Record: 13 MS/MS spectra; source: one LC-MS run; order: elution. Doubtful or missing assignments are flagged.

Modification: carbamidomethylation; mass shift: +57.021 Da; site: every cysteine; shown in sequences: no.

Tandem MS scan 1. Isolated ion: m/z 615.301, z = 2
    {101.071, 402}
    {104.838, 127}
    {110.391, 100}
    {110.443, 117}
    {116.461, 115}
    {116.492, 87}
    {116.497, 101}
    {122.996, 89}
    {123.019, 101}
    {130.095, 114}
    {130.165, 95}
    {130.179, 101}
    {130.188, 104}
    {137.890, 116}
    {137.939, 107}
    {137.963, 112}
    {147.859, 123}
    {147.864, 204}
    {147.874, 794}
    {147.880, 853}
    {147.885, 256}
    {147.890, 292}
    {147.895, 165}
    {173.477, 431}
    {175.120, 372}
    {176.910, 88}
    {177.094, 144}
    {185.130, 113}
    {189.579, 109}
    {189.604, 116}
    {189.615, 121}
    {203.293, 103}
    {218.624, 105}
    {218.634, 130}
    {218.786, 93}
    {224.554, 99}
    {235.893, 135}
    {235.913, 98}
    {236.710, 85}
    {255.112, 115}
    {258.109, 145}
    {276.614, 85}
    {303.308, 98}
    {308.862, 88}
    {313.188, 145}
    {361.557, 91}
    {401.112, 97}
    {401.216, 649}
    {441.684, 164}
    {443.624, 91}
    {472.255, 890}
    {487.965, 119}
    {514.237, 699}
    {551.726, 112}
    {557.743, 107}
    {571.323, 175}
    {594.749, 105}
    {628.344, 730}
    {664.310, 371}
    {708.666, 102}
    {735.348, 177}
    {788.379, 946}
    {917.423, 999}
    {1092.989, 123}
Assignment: LAQECGVAPER
Chance of being right: 99%
Modifications: only the fixed ones
Calculated mass: 1228.5870 Da
Bonds covered: 8 of 10
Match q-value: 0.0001
Protein match: Ribonuclease J (rnj, Q72DQ3)
Labelled peaks:
| m/z | ion |
|---|---|
| 917.423 | y8 |
| 788.379 | y7 |
| 472.255 | y4 |
| 628.344 | y6 |
| 514.237 | y9-H2O^2+ |
| 401.216 | y3 |
| 101.071 | imm. Q |
| 175.120 | y1 |
| 571.323 | y5 |
| 313.188 | b3 |
| 185.130 | b2 |

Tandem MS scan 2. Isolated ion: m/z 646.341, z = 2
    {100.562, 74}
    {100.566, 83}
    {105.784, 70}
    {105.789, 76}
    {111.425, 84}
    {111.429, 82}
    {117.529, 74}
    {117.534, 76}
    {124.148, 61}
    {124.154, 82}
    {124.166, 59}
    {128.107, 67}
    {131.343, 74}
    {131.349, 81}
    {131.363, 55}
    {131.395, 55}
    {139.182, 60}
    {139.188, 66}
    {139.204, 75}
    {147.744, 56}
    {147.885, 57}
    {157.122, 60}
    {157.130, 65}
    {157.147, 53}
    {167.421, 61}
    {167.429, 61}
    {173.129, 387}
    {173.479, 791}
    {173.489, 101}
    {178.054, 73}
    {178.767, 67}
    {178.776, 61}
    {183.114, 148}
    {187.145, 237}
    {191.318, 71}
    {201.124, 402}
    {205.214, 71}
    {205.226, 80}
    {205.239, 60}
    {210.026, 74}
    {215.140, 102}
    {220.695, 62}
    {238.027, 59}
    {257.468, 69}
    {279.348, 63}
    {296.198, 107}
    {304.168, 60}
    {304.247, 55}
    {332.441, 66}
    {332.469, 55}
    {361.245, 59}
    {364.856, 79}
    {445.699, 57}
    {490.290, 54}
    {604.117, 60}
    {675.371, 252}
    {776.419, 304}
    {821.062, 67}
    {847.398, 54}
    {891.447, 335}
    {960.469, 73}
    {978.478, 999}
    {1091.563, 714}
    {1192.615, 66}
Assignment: VTLSDTGQETLK
Chance of being right: 99%
Modifications: none
Calculated mass: 1290.6667 Da
Bonds covered: 8 of 11
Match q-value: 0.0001
Protein match: Glucose-1-phosphate cytidylyl-transferase (DVU_0072, Q72FZ1)
Labelled peaks:
| m/z | ion |
|---|---|
| 978.478 | y9 |
| 1091.563 | y10 |
| 201.124 | b2 |
| 173.129 | a2 |
| 891.447 | y8 |
| 776.419 | y7 |
| 675.371 | y6 |
| 187.145 | TL-CO internal |
| 183.114 | b2-H2O |
| 296.198 | b3-H2O |
| 215.140 | TL internal |
| 960.469 | y9-H2O |
| 1192.615 | y11 |
| 361.245 | y3 |
| 490.290 | y4 |

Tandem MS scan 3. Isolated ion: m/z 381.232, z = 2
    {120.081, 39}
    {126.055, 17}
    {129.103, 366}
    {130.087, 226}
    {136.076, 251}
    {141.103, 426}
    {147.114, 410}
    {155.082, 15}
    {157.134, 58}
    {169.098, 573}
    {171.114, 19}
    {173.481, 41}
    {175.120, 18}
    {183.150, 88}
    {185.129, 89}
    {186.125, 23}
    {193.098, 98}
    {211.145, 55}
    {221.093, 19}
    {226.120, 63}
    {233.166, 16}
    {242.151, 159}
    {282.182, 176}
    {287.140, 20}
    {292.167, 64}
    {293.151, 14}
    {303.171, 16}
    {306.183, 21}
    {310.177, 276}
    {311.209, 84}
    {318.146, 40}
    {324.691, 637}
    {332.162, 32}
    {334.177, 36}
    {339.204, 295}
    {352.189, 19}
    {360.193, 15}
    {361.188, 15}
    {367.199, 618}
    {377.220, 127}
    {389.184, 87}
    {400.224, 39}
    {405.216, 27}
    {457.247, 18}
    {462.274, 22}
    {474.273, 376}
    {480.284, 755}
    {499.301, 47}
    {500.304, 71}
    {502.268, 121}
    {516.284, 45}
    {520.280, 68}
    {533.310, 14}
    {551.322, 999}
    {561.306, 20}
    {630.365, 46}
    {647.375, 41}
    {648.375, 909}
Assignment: IPALGYK
Chance of being right: 99%
Modifications: none
Calculated mass: 760.4483 Da
Bonds covered: 6 of 6
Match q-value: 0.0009
Protein match: OmpA family protein (DVU_1422, Q72C62)
Labelled peaks:
| m/z | ion |
|---|---|
| 551.322 | y5 |
| 648.375 | y6 |
| 480.284 | y4 |
| 324.691 | y6^2+ |
| 367.199 | y3 |
| 169.098 | PA internal |
| 141.103 | PA-CO internal |
| 147.114 | y1 |
| 129.103 | y1-H2O |
| 339.204 | PALG internal |
| 310.177 | y2 |
| 136.076 | imm. Y |
| 130.087 | y1-NH3 |
| 282.182 | b3 |
| 242.151 | ALG internal |
| 502.268 | PALGY internal |
| 193.098 | GY-CO internal |
| 185.129 | AL internal |
| 183.150 | a2 |
| 292.167 | y2-H2O |
| 157.134 | AL-CO internal |
| 211.145 | b2 |
| 334.177 | LGY internal |
| 405.216 | ALGY internal |
| 462.274 | y4-H2O |
| 221.093 | GY internal |
| 171.114 | LG internal |
| 293.151 | y2-NH3 |

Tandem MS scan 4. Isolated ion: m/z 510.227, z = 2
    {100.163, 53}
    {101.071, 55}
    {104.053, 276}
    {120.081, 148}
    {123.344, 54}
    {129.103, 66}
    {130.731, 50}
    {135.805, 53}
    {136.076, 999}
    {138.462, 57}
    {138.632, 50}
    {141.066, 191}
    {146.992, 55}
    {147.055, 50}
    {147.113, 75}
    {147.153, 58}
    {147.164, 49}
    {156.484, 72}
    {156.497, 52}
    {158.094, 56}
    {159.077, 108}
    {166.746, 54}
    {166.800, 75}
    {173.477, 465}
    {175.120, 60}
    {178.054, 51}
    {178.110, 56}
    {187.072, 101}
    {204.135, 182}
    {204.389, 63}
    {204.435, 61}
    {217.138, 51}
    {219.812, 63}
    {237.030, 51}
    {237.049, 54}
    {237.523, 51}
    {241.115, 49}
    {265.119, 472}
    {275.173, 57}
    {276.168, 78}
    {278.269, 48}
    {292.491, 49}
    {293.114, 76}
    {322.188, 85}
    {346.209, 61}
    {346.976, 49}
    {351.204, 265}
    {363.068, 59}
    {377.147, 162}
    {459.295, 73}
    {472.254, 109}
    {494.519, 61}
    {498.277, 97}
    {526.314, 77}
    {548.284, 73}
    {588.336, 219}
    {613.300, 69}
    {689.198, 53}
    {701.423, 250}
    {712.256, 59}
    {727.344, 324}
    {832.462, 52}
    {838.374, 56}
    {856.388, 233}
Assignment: YENDFFGK
Chance of being right: 99%
Modifications: none
Calculated mass: 1018.4396 Da
Bonds covered: 7 of 7
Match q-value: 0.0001
Protein match: Asparagine--tRNA ligase (asnS, Q72G53)
Labelled peaks:
| m/z | ion |
|---|---|
| 136.076 | imm. Y |
| 265.119 | a2 |
| 727.344 | y6 |
| 351.204 | y3 |
| 856.388 | y7 |
| 204.135 | y2 |
| 377.147 | NDF internal |
| 120.081 | imm. F |
| 498.277 | y4 |
| 293.114 | b2 |
| 147.113 | y1 |
| 613.300 | y5 |
| 129.103 | y1-H2O |
| 838.374 | y7-H2O |

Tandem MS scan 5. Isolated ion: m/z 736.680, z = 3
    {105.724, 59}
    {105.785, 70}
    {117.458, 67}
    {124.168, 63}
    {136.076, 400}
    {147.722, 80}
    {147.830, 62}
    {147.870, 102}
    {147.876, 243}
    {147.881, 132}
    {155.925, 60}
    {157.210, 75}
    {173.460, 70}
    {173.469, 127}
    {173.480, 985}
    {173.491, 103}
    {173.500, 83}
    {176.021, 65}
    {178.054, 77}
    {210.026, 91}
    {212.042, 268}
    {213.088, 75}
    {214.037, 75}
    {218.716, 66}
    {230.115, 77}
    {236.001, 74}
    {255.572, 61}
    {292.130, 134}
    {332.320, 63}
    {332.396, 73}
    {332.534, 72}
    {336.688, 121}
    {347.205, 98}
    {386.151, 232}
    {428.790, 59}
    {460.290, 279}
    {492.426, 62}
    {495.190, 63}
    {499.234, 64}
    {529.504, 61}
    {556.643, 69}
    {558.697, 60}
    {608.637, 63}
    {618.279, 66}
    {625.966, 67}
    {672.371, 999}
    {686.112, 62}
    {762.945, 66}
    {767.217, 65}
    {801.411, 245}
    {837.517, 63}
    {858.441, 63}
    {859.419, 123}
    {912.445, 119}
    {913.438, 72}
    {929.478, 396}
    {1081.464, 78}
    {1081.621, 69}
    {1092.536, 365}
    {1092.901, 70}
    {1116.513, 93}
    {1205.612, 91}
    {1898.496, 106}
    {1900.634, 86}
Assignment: GTTEQTPCQIYQEPDLATR
Chance of being right: 90%
Modifications: only the fixed ones
Calculated mass: 2207.0165 Da
Bonds covered: 8 of 18
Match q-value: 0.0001
Protein match: Ribonuclease G (DVU_3055, Q726Q1)
Labelled peaks:
| m/z | ion |
|---|---|
| 672.371 | y6 |
| 136.076 | imm. Y |
| 929.478 | y8 |
| 1092.536 | y9 |
| 460.290 | y4 |
| 801.411 | y7 |
| 386.151 | PCQ internal |
| 336.688 | y6^2+ |
| 912.445 | y8-NH3 |
| 347.205 | y3 |
| 1116.513 | b10 |
| 1205.612 | y10 |
| 618.279 | b6 |
| 499.234 | PCQI internal |

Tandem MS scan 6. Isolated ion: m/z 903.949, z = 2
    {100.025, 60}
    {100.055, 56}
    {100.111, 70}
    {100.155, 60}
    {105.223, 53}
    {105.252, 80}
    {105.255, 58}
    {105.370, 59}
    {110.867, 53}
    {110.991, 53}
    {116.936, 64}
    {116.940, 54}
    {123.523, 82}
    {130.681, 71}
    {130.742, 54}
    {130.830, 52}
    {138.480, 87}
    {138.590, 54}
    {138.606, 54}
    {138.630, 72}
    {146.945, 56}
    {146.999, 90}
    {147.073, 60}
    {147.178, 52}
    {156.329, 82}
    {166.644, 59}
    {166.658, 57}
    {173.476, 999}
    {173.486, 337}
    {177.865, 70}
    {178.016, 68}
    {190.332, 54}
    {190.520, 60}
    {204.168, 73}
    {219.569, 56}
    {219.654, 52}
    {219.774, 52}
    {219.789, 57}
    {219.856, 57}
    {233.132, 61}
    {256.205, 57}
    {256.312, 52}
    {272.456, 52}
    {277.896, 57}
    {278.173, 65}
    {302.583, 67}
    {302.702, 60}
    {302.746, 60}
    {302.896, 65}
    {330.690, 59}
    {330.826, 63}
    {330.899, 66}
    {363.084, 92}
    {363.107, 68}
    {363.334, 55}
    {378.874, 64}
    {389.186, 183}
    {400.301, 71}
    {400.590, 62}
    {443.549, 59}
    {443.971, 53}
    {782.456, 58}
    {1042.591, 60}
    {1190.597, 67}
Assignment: M[+15.9949]IQVESTLQVADNSGAK
Chance of being right: 60%
Runners-up: something else (confidence 40%)
Labelled peaks:
| m/z | ion |
|---|---|
| 389.186 | b3 |
| 1190.597 | y12 |
| 233.132 | a2 |

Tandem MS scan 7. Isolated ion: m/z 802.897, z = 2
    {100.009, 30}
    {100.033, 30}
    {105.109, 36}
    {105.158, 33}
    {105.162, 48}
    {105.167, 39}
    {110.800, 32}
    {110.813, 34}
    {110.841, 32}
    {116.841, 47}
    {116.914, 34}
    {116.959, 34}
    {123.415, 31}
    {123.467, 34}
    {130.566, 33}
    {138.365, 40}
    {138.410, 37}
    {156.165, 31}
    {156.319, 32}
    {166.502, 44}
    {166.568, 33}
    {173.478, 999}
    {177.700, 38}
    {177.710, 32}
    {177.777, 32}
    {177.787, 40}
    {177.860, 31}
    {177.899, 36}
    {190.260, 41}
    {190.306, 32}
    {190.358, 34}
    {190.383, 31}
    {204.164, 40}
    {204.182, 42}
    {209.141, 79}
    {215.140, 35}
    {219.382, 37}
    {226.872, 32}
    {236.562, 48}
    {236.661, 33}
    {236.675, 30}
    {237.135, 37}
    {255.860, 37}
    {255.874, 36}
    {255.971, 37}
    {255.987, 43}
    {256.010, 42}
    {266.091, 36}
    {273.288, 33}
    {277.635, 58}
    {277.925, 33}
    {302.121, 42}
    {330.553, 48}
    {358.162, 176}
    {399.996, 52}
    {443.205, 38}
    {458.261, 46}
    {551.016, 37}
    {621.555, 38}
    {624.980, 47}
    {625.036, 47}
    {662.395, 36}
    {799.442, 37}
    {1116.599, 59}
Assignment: IEDMPIEAFTPVDK
Chance of being right: 60%
Runners-up: something else (confidence 40%)
Labelled peaks:
| m/z | ion |
|---|---|
| 358.162 | b3 |
| 1116.599 | y10 |
| 458.261 | y4 |
| 215.140 | a2 |

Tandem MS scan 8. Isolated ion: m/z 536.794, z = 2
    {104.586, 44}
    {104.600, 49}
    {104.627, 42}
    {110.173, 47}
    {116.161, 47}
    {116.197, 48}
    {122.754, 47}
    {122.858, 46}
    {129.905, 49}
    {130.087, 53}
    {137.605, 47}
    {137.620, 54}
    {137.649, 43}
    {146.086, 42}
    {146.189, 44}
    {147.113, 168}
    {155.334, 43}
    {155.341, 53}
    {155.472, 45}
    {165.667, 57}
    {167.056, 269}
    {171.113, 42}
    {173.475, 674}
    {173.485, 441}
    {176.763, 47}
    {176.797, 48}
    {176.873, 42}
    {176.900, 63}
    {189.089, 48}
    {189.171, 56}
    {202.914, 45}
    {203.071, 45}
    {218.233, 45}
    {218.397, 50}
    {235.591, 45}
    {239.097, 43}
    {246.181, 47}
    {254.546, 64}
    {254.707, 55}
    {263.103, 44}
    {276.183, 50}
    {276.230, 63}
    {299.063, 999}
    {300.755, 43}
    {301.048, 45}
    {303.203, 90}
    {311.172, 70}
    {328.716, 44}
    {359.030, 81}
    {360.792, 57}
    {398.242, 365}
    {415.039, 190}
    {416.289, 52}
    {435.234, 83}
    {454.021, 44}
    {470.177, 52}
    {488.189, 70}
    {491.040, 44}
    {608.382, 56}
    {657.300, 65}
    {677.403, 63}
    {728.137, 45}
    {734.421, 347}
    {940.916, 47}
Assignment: [-17.0265]-QNLGNFLGVK
Chance of being right: 99%
Modifications: cyclisation to pyroglutamate on the N-terminus
Calculated mass: 1071.5713 Da
Bonds covered: 6 of 9
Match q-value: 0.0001
Protein match: Lon protease (lon, Q72CE6)
Labelled peaks:
| m/z | ion |
|---|---|
| 734.421 | y7 |
| 147.113 | y1 |
| 303.203 | y3 |
| 311.172 | a3 |
| 657.300 | b6 |
| 677.403 | y6 |
| 130.087 | y1-NH3 |
| 416.289 | y4 |
| 246.181 | y2 |

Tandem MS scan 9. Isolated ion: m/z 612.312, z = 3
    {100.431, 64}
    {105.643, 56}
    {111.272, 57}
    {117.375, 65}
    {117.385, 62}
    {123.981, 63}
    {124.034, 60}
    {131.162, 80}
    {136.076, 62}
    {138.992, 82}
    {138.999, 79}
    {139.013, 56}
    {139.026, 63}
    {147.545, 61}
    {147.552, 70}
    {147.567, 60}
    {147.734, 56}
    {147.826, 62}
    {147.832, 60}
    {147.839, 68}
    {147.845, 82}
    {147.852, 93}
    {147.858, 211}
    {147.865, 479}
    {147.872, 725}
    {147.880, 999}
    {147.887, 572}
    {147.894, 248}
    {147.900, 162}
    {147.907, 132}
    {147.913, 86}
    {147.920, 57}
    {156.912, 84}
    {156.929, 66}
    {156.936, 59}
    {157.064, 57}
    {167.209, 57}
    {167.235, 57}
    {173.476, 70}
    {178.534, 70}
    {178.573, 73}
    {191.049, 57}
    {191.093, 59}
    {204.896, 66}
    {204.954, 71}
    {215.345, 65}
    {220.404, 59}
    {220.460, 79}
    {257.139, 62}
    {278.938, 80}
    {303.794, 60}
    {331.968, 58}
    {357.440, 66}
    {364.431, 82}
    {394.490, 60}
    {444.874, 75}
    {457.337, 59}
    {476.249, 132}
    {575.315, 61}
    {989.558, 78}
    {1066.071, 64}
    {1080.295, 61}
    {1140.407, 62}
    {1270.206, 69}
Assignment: YLPGGTEDGLGSLVTAER
Chance of being right: 60%
Runners-up: something else (confidence 40%)
Labelled peaks:
| m/z | ion |
|---|---|
| 476.249 | y4 |
| 136.076 | imm. Y |
| 575.315 | y5 |

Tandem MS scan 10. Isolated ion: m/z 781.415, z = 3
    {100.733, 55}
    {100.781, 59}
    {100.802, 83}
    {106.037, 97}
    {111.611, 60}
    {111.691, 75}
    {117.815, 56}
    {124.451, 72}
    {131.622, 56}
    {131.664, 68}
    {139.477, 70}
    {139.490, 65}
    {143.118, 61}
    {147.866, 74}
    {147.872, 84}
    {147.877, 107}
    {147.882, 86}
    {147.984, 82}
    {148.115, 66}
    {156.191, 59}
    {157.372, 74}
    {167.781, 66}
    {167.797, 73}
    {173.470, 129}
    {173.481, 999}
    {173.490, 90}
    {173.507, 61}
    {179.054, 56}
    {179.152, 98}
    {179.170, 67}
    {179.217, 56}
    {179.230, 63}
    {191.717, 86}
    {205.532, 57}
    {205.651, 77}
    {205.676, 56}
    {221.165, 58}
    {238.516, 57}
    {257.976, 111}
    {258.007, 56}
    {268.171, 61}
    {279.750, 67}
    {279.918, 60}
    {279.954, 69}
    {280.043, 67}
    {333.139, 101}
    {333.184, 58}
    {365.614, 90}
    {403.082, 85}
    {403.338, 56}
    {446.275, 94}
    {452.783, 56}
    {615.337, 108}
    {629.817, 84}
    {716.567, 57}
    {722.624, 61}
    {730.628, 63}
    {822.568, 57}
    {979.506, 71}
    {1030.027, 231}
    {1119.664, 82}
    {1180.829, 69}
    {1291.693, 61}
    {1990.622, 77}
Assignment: AVITGDVTQIDLPTSGRGDALSR
Chance of being right: 60%
Runners-up: something else (confidence 40%)
Labelled peaks:
| m/z | ion |
|---|---|
| 1030.027 | y20^2+ |
| 615.337 | y12^2+ |
| 446.275 | y4 |
| 979.506 | y19^2+ |
| 143.118 | a2 |

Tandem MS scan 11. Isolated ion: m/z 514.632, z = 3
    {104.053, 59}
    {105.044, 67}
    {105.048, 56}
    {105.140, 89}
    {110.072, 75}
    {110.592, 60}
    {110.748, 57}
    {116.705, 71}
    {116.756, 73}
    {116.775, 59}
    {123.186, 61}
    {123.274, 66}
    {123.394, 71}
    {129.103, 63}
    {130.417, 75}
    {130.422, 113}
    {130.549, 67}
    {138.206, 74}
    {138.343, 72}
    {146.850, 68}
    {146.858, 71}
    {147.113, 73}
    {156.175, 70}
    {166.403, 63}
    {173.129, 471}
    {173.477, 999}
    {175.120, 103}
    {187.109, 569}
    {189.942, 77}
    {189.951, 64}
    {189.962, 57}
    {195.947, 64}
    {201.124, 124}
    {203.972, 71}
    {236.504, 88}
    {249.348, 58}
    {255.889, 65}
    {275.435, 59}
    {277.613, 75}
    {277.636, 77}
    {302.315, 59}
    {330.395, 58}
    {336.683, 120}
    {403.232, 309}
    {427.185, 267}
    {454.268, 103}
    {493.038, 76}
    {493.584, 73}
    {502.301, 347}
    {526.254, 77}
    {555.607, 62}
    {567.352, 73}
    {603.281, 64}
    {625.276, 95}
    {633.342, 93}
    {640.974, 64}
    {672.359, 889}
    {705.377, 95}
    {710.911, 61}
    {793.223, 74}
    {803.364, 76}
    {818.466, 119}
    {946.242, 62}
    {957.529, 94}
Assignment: SLVATIATLPEEAVK
Chance of being right: 90%
Modifications: none
Calculated mass: 1540.8712 Da
Bonds covered: 4 of 14
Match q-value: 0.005
Protein match: uroporphyrinogen-III C-methyltransferase (DVU_0734, Q72E45)
Labelled peaks:
| m/z | ion |
|---|---|
| 672.359 | y6 |
| 173.129 | a2 |
| 427.185 | PEEA internal |
| 201.124 | b2 |
| 336.683 | y6^2+ |
| 454.268 | b5-H2O |
| 957.529 | y9 |
| 526.254 | PEEAV internal |
| 567.352 | b6-H2O |
| 147.113 | y1 |
| 129.103 | y1-H2O |

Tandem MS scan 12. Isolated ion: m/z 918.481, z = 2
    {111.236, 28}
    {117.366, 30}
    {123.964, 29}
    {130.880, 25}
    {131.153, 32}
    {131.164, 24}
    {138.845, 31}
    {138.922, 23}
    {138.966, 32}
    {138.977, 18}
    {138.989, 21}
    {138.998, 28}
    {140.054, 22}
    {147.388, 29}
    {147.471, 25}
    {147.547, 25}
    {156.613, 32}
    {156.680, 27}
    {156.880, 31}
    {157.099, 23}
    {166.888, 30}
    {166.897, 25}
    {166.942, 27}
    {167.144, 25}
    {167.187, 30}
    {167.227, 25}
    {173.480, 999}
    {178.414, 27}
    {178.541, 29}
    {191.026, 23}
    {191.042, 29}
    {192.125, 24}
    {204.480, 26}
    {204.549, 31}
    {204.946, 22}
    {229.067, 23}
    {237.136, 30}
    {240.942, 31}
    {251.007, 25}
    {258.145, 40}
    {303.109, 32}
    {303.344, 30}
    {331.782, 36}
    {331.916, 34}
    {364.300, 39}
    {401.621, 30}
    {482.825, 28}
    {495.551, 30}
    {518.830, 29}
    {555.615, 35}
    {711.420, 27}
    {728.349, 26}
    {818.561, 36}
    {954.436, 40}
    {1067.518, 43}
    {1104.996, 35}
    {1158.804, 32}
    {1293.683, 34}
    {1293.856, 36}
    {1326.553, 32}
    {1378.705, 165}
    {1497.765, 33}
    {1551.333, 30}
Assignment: GVTLSPTLLFNPEEYR
Chance of being right: 90%
Modifications: none
Calculated mass: 1834.9465 Da
Bonds covered: 5 of 15
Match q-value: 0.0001
Protein match: AhpF family protein/thioredoxin reductase (DVU_0283, Q72FD1)
Labelled peaks:
| m/z | ion |
|---|---|
| 1378.705 | y11 |
| 1067.518 | y8 |
| 954.436 | y7 |
| 258.145 | b3 |
| 157.099 | b2 |

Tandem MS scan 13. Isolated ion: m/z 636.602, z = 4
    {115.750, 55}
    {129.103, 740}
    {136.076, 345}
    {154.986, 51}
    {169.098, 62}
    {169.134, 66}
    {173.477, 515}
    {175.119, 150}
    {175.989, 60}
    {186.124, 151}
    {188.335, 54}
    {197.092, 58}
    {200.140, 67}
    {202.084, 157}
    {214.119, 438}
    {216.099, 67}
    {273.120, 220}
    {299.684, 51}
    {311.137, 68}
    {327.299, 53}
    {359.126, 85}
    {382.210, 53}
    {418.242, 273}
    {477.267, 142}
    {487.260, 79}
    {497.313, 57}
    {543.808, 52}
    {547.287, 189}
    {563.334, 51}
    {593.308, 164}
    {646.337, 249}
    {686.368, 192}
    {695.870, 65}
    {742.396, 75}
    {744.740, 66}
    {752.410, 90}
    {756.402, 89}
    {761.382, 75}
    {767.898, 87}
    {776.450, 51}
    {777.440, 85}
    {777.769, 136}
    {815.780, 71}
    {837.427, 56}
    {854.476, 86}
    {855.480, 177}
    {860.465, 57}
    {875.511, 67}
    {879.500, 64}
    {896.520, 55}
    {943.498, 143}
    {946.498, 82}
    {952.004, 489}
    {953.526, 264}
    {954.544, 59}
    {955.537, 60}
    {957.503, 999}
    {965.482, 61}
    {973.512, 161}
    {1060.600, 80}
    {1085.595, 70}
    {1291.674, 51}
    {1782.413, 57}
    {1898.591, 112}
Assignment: VNVSIKPSALYSQAKPVDVEGSVR
Chance of being right: 90%
Modifications: none
Calculated mass: 2542.3755 Da
Bonds covered: 11 of 23
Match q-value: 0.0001
Protein match: L-glutamate gamma-semialdehyde dehydrogenase (putA, Q725V6)
Labelled peaks:
| m/z | ion |
|---|---|
| 957.503 | y9 |
| 952.004 | y18^2+ |
| 214.119 | b2 |
| 136.076 | imm. Y |
| 418.242 | y4 |
| 686.368 | y13^2+ |
| 547.287 | y5 |
| 186.124 | a2 |
| 175.119 | y1 |
| 943.498 | y18-NH3^2+ |
| 767.898 | y14^2+ |
| 761.382 | y7 |
| 1085.595 | y10 |
| 216.099 | SQ internal |
| 200.140 | AK internal |
| 879.500 | b9-NH3 |
| 197.092 | b2-NH3 |
| 896.520 | b9 |
| 382.210 | b4-H2O |

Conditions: The biological material was derived from Nitratidesulfovibrio vulgaris str. Hildenborough. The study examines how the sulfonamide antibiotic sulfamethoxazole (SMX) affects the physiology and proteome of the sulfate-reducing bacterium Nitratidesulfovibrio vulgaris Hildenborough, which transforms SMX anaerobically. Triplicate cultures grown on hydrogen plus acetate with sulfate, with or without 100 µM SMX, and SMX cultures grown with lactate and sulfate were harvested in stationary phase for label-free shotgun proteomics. The sample: strain: Hildenborough DSM 644; material: whole cell pellet; treatment: no sulfamethoxazole; dose: 0 µM; medium: hydrogen, acetate, sulfate; time: day 31, late stationary phase; extract: tryptic digest of crude extract. The proteins had been digested by trypsin. Run on Orbitrap Fusion, fragmented with HCD.